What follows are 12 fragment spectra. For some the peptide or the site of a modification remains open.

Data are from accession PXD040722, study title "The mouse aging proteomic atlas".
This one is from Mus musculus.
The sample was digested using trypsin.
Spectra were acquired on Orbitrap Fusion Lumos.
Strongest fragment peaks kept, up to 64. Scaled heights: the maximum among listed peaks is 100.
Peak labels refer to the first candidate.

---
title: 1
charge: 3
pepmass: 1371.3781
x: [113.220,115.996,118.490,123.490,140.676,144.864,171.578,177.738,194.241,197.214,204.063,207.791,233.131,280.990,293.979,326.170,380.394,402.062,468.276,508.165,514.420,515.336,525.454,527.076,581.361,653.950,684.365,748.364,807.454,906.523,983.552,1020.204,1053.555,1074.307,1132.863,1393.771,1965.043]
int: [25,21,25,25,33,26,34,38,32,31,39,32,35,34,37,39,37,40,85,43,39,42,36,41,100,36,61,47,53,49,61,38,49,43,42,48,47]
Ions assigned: 748.364 (y6), 468.276 (b1 +(tmtpro)-Y), 581.361 (b2 +L), 807.454 (b4 +PE), 906.523 (b5 +V), 1053.555 (b6 +M(ox)), 684.365 (y6-CH4SO), 326.170 (int. PEV)
Possible identities:
* (tmtpro)-YLPEVM(ox)GDGLANQINNPEVEVDITK(tmtpro)PDM(ox)TIR (prob. 0.60)
* something unlisted (prob. 0.40)

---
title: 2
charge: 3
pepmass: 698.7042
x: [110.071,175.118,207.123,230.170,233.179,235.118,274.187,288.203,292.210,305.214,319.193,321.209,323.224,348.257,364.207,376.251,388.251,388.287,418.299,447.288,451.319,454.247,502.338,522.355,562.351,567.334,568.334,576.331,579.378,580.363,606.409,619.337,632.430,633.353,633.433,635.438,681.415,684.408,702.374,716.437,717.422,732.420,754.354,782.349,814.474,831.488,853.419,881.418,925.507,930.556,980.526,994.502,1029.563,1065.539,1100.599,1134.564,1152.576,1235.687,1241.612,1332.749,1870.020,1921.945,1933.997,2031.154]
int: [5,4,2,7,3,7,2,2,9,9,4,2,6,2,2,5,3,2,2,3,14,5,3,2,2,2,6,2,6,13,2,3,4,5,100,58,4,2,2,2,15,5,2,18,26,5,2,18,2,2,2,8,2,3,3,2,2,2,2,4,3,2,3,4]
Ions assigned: 451.319 (y1 +K[+304.2071]), 580.363 (y2 +E), 717.422 (y3 +H), 814.474 (y4 +P), 1029.563 (y6 +SQ), 1100.599 (y7 +A), 376.251 (b1 +[+304.2071]-A), 447.288 (b2 +A), 576.331 (b3 +E), 633.353 (b4 +G), 782.349 (b5 +C[+45.9877]), 881.418 (b6 +V), 994.502 (b7 +L), 1065.539 (b8 +A), 1152.576 (b9 +S), 562.351 (y2-H2O), 925.507 (y5-NH3), 1134.564 (b9-H2O), 348.257 (a1), 754.354 (a5), 853.419 (a6), 110.071 (H immonium), 305.214 (intact tag)
Possible identities:
* [+304.2071]-AAEGC[+45.9877]VLASQPHEK[+304.2071] (prob. 0.90)
Source protein: Transforming growth factor beta receptor type 3 (Tgfbr3, O88393); Location: 219-232; Protein's organism: Mus musculus

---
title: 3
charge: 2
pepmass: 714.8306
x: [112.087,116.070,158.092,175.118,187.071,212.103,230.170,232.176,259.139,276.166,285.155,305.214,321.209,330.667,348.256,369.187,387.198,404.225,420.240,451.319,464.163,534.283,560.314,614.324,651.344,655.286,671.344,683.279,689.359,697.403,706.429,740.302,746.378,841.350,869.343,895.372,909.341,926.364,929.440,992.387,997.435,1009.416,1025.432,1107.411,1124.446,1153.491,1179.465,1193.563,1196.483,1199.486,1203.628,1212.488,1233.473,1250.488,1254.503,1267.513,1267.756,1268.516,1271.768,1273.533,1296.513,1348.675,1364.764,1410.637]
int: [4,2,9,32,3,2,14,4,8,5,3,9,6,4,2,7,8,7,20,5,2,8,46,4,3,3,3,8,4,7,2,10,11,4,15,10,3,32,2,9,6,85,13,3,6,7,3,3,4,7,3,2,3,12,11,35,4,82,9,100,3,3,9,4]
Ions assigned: 175.118 (y1 +R), 276.166 (y2 +T), 404.225 (y3 +Q), 560.314 (y5 +GV), 689.359 (y6 +E), 746.378 (y7 +G), 895.372 (y8 +C[+45.9877]), 1009.416 (y9 +N), 420.240 (b1 +[+304.2071]-D), 534.283 (b2 +N), 683.279 (b3 +C[+45.9877]), 740.302 (b4 +G), 869.343 (b5 +E), 926.364 (b6 +G), 1025.432 (b7 +V), 1153.491 (b8 +Q), 158.092 (y1-NH3), 259.139 (y2-NH3), 387.198 (y3-NH3), 671.344 (y6-H2O), 992.387 (y9-NH3), 909.341 (b6-NH3), 655.286 (a3), 841.350 (a5), 997.435 (a7), 187.071 (int. GE), 285.155 (int. GVQ), 112.087 (R-NH3 immonium), 305.214 (intact tag)
Possible identities:
* [+304.2071]-DNC[+45.9877]GEGVQTR (prob. 0.90)
Source protein: Thrombospondin type-1 domain-containing protein 7A (Thsd7a, Q69ZU6); Location: 1105-1114; Protein's organism: Mus musculus

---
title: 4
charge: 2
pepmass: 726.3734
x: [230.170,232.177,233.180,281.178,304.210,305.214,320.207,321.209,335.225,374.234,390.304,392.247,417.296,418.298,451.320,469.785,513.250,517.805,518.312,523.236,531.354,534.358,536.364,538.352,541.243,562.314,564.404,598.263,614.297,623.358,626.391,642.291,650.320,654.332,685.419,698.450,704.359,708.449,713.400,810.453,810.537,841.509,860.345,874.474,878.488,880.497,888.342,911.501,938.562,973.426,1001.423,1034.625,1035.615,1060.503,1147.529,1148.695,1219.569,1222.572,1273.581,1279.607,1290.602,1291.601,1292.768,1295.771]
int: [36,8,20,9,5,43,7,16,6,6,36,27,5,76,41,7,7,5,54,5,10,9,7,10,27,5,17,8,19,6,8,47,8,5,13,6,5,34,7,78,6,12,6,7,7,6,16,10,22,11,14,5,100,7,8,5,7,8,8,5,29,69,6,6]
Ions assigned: 451.320 (y1 +K[+304.2071]), 564.404 (y2 +L), 713.400 (y3 +C[+45.9877]), 810.453 (y4 +P), 911.501 (y5 +T), 1060.503 (y6 +C[+45.9877]), 392.247 (b1 +[+304.2071]-S), 541.243 (b2 +C[+45.9877]), 642.291 (b3 +T), 888.342 (b5 +PC[+45.9877]), 1001.423 (b6 +L), 523.236 (b2-H2O), 513.250 (a2), 614.297 (a3), 860.345 (a5), 973.426 (a6), 305.214 (intact tag)
Possible identities:
* [+304.2071]-SC[+45.9877]TPC[+45.9877]LK[+304.2071] (prob. 0.90)
Source protein: Rab11 family-interacting protein 3 (Rab11fip3, Q8CHD8); Location: 851-857; Protein's organism: Mus musculus

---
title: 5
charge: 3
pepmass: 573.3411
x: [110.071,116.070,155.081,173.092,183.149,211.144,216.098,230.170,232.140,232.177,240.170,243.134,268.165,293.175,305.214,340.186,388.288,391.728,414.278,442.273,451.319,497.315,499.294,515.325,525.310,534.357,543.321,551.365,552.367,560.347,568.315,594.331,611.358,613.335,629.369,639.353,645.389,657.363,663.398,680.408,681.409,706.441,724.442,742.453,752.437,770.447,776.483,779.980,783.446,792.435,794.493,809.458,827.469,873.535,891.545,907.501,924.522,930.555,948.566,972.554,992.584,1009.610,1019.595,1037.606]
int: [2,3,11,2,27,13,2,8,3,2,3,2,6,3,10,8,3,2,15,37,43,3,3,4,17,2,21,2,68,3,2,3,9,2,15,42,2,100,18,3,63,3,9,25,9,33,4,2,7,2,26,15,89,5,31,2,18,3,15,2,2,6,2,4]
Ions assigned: 451.319 (y1 +K(tmtpro)), 552.367 (y2 +T), 681.409 (y3 +E), 794.493 (y4 +L), 891.545 (y5 +P), 948.566 (y6 +G), 442.273 (b1 +(tmtpro)-H), 543.321 (b2 +T), 657.363 (b3 +N), 770.447 (b4 +L), 827.469 (b5 +G), 924.522 (b6 +P), 1037.606 (b7 +L), 534.357 (y2-H2O), 663.398 (y3-H2O), 776.483 (y4-H2O), 873.535 (y5-H2O), 930.555 (y6-H2O), 525.310 (b2-H2O), 639.353 (b3-H2O), 752.437 (b4-H2O), 809.458 (b5-H2O), 907.501 (b6-NH3), 1019.595 (b7-H2O), 414.278 (a1), 515.325 (a2), 629.369 (a3), 742.453 (a4), 1009.610 (a7), 155.081 (int. GP), 183.149 (int. PL-CO), 211.144 (int. PL), 216.098 (int. TN), 243.134 (int. LE), 268.165 (int. LGP), 340.186 (int. PLE), 110.071 (H immonium), 305.214 (intact tag)
Possible identities:
* (tmtpro)-HTNLGPLETK(tmtpro) (prob. 0.99)
Mods: a TMTpro tag on the N-terminus and a TMTpro tag on K10; Formula: C64[13C]14H130N16[15N]4O22; Source protein: Complement component C8 alpha chain (C8a, Q8K182); Location: 470-479; Protein's organism: Mus musculus; Stretches of unproven order: none

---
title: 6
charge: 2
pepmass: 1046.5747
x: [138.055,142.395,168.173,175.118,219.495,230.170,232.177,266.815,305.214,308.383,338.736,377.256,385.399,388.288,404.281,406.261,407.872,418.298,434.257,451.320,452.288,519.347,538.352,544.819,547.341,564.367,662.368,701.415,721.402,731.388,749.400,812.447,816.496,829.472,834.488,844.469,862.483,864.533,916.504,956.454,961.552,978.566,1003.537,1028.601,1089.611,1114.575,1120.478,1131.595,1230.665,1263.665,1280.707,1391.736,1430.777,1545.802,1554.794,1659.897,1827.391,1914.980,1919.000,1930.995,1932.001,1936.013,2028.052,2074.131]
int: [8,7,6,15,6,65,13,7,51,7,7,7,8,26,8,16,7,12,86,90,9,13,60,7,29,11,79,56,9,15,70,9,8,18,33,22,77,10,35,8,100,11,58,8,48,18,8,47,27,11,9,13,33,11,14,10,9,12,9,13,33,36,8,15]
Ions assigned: 451.320 (y1 +K(tmtpro)), 538.352 (y2 +S), 701.415 (y3 +Y), 829.472 (y4 +Q), 916.504 (y5 +S), 1003.537 (y6 +S), 1131.595 (y7 +Q), 1230.665 (y8 +V), 1430.777 (y10 +SL), 1545.802 (y11 +D), 434.257 (b1 +(tmtpro)-E), 547.341 (b2 +L), 662.368 (b3 +D), 749.400 (b4 +S), 862.483 (b5 +L), 961.552 (b6 +V), 1089.611 (b7 +Q), 1263.665 (b9 +SS), 1391.736 (b10 +Q), 1554.794 (b11 +Y), 812.447 (y4-NH3), 1114.575 (y7-NH3), 731.388 (b4-H2O), 844.469 (b5-H2O), 406.261 (a1), 519.347 (a2), 721.402 (a4), 834.488 (a5), 305.214 (intact tag)
Possible identities:
* (tmtpro)-ELDSLVQSSQYSK(tmtpro) (prob. 0.99)
Mods: a TMTpro tag on the N-terminus and a TMTpro tag on K13; Formula: C79[13C]14H152N18[15N]4O31; Source protein: Tetratricopeptide repeat protein 39A (Ttc39a, A2ACP1); Location: 165-177; Protein's organism: Mus musculus; Stretches of unproven order: none

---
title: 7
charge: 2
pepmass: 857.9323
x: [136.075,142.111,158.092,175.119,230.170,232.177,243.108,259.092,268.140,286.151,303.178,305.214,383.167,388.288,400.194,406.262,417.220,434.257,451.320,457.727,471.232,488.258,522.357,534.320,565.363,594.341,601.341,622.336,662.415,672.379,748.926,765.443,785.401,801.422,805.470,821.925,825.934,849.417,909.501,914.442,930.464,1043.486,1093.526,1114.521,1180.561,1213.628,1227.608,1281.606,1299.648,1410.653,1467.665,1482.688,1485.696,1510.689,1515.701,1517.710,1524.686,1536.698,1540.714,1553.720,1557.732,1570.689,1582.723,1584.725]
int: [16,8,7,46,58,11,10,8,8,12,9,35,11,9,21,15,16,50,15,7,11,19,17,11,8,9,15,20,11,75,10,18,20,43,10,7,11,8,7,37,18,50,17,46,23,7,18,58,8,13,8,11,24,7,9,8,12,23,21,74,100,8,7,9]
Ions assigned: 175.119 (y1 +R), 303.178 (y2 +Q), 417.220 (y3 +N), 488.258 (y4 +A), 601.341 (y5 +L), 672.379 (y6 +A), 801.422 (y7 +E), 930.464 (y8 +E), 1093.526 (y9 +Y), 1180.561 (y10 +S), 1281.606 (y11 +T), 434.257 (b1 +(tmtpro)-E), 622.336 (b3 +TS), 785.401 (b4 +Y), 914.442 (b5 +E), 1043.486 (b6 +E), 1114.521 (b7 +A), 1227.608 (b8 +L), 158.092 (y1-NH3), 286.151 (y2-NH3), 400.194 (y3-NH3), 471.232 (y4-NH3), 406.262 (a1), 594.341 (a3), 849.417 (prec-NH3++), 243.108 (int. NQ), 259.092 (int. EE), 136.075 (Y immonium), 305.214 (intact tag)
Possible identities:
* (tmtpro)-ETSYEEALANQR (prob. 0.99)
Mods: a TMTpro tag on the N-terminus; Formula: C66[13C]7H116N18[15N]2O27; Source protein: Ribosome-binding protein 1 (Rrbp1, Q99PL5); Location: 35-46; Protein's organism: Mus musculus; Stretches of unproven order: none

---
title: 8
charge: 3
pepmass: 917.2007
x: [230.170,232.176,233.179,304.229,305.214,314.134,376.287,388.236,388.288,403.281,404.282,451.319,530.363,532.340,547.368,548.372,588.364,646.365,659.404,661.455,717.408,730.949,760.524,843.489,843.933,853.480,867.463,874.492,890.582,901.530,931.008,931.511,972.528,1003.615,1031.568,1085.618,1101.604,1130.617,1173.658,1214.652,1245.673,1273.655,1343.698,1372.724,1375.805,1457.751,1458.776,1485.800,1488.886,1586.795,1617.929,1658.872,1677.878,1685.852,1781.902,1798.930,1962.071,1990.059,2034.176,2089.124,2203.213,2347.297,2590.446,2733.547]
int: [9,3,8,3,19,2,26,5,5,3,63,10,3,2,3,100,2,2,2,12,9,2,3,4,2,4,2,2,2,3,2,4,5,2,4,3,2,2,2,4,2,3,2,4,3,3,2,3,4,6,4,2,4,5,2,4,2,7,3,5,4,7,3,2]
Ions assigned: 451.319 (y1 +K(tmtpro)), 548.372 (y2 +P), 661.455 (y3 +I), 760.524 (y4 +V), 1003.615 (y6 +NE), 1173.658 (y15++), 404.282 (b1 +(tmtpro)-V), 588.364 (b3 +PS), 717.408 (b4 +E), 1375.805 (b7 +PK(tmtpro)E), 1488.886 (b8 +L), 1617.929 (b9 +E), 931.008 (b11++ +EN), 1990.059 (b12 +E), 2089.124 (b13 +V), 1101.604 (b14++ +I), 530.363 (y2-H2O), 1485.800 (y10-H2O), 376.287 (a1), 1962.071 (a12), 314.134 (int. PSE), 659.404 (int. EPK(tmtpro)), 843.489 (int. PSEPK(tmtpro)), 901.530 (int. PK(tmtpro)ELE), 972.528 (int. PSEPK(tmtpro)E), 305.214 (intact tag)
Possible identities:
* (tmtpro)-VPSEPK(tmtpro)ELEENEVIPK(tmtpro) (prob. 0.99)
Mods: a TMTpro tag on the N-terminus, a TMTpro tag on K6 and a TMTpro tag on K16; Formula: C105[13C]21H208N22[15N]6O38; Source protein: Syndecan-4 (Sdc4, O35988); Location: 100-115; Protein's organism: Mus musculus; Stretches of unproven order: P2-S3, P5-E7

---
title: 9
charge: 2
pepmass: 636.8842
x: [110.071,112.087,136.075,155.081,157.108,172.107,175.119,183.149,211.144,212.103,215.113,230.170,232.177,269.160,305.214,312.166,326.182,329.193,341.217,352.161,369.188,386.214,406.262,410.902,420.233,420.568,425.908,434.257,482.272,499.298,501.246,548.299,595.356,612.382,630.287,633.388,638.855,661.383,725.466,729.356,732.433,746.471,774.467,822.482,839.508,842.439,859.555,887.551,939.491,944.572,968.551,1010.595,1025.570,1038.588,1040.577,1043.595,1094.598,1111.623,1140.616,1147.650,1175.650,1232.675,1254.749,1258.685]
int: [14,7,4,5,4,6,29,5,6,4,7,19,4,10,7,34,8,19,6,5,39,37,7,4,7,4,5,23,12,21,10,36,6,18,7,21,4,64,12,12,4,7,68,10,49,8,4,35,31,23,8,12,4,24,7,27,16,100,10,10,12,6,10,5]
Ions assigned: 175.119 (y1 +R), 329.193 (y3 +PG), 386.214 (y4 +G), 499.298 (y5 +L), 612.382 (y6 +L), 725.466 (y7 +I), 839.508 (y8 +N), 434.257 (b1 +(tmtpro)-E), 548.299 (b2 +N), 661.383 (b3 +I), 774.467 (b4 +L), 887.551 (b5 +L), 944.572 (b6 +G), 157.108 (y1-H2O), 215.113 (y2-NH3), 312.166 (y3-NH3), 369.188 (y4-NH3), 482.272 (y5-NH3), 595.356 (y6-NH3), 822.482 (y8-NH3), 406.262 (a1), 633.388 (a3), 746.471 (a4), 859.555 (a5), 155.081 (int. GP), 212.103 (int. GPG), 341.217 (int. NIL), 112.087 (R-NH3 immonium), 305.214 (intact tag)
Possible identities:
* (tmtpro)-ENILLGPGR (prob. 0.60)
* (tmtpro)-ENIILGPGR (prob. 0.35)
Mass alone cannot separate the I and L versions.

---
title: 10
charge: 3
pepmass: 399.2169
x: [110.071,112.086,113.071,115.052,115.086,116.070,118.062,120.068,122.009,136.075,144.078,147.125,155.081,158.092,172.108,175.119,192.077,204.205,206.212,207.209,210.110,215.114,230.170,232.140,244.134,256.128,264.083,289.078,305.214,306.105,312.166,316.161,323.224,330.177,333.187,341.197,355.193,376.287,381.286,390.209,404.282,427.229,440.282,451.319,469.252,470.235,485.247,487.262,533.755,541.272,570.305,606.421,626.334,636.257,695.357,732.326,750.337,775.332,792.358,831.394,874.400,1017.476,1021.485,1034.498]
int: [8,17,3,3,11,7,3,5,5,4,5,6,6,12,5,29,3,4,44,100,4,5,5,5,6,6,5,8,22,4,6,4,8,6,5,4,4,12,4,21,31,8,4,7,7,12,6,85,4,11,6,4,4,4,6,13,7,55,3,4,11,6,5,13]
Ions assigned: 175.119 (y1 +R), 232.140 (y2 +G), 333.187 (y3 +T), 390.209 (y4 +G), 487.262 (y5 +P), 244.134 (y5++), 792.358 (y7 +C[+45.9877]R), 404.282 (b1 +[+304.2071]-V), 355.193 (b3++ +C[+45.9877]R), 158.092 (y1-NH3), 215.114 (y2-NH3), 316.161 (y3-NH3), 469.252 (y5-H2O), 470.235 (y5-NH3), 626.334 (y6-NH3), 775.332 (y7-NH3), 376.287 (a1), 155.081 (int. PG), 256.128 (int. PGT), 306.105 (int. C[+45.9877]R), 112.086 (R-NH3 immonium), 305.214 (intact tag)
Possible identities:
* [+304.2071]-VC[+45.9877]RPGTGR (prob. 0.90)
Source protein: tRNA (guanine(6)-N(2))-methyltransferase THUMP3 (Thumpd3, P97770); Location: 435-442; Protein's organism: Mus musculus

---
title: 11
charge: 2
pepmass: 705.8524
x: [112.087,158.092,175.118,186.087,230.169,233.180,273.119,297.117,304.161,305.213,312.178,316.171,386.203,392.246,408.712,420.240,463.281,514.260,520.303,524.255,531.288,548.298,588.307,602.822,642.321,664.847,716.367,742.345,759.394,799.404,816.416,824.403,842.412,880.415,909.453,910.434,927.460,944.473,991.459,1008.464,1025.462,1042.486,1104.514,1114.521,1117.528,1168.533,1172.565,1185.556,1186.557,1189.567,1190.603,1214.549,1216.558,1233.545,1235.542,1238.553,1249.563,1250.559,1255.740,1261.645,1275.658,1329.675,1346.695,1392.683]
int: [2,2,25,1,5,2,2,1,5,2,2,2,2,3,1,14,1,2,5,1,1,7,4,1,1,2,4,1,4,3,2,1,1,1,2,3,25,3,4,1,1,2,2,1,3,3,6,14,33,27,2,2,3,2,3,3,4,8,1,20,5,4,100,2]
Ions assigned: 175.118 (y1 +R), 531.288 (y4 +QLD), 588.307 (y5 +G), 716.367 (y6 +Q), 991.459 (y8 +QM(ox)), 420.240 (b1 +(tmtpro)-D), 548.298 (b2 +Q), 880.415 (b5 +M(ox)QG), 1008.464 (b6 +Q), 158.092 (y1-NH3), 273.119 (y2-NH3), 386.203 (y3-NH3), 514.260 (y4-NH3), 799.404 (y7-CH4SO), 927.460 (y8-CH4SO), 759.394 (b4-CH4SO), 816.416 (b5-CH4SO), 944.473 (b6-CH4SO), 392.246 (a1), 520.303 (a2), 112.087 (R-NH3 immonium), 305.213 (intact tag)
Possible identities:
* (tmtpro)-DQM(ox)QGQLDR (prob. 0.99)
Mods: a TMTpro tag on the N-terminus and oxidation on M3; Formula: C50[13C]7H96N16[15N]2O21S; Source protein: Pleckstrin homology domain containing, family A member 5 (Plekha5, E9Q6H8); Location: 837-845; Protein's organism: Mus musculus; Stretches of unproven order: L7-D8

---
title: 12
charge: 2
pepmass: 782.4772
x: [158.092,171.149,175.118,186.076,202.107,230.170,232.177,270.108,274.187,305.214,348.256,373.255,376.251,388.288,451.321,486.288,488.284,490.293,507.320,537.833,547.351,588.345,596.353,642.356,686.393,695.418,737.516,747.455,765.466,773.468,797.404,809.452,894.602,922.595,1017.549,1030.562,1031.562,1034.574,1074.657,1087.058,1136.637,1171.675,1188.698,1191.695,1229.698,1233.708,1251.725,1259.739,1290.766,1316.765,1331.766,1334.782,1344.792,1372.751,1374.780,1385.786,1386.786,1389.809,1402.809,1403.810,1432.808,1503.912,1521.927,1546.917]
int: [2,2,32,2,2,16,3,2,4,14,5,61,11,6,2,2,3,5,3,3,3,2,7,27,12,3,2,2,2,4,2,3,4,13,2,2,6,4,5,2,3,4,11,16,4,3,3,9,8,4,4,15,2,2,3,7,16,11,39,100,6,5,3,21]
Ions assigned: 175.118 (y1 +R), 274.187 (y2 +V), 373.255 (y3 +V), 488.284 (y4 +D), 642.356 (y6 +PG), 1074.657 (y7 +K(tmtpro)), 537.833 (y7++), 1188.698 (y8 +N), 376.251 (b1 +(tmtpro)-A), 490.293 (b2 +N), 922.595 (b3 +K(tmtpro)), 1191.695 (b6 +PGD), 596.353 (b6++), 1290.766 (b7 +V), 695.418 (b8++ +V), 158.092 (y1-NH3), 1171.675 (y8-NH3), 348.256 (a1), 894.602 (a3), 773.468 (prec-H2O++), 270.108 (int. PGD), 547.351 (int. NK(tmtpro)), 305.214 (intact tag)
Possible identities:
* (tmtpro)-ANK(tmtpro)PGDVVR (prob. 0.99)
Mods: a TMTpro tag on the N-terminus and a TMTpro tag on K3; Formula: C56[13C]14H120N16[15N]4O19; Source protein: Cytosol aminopeptidase (Lap3, Q9CPY7); Location: 343-351; Protein's organism: Mus musculus; Stretches of unproven order: P4-G5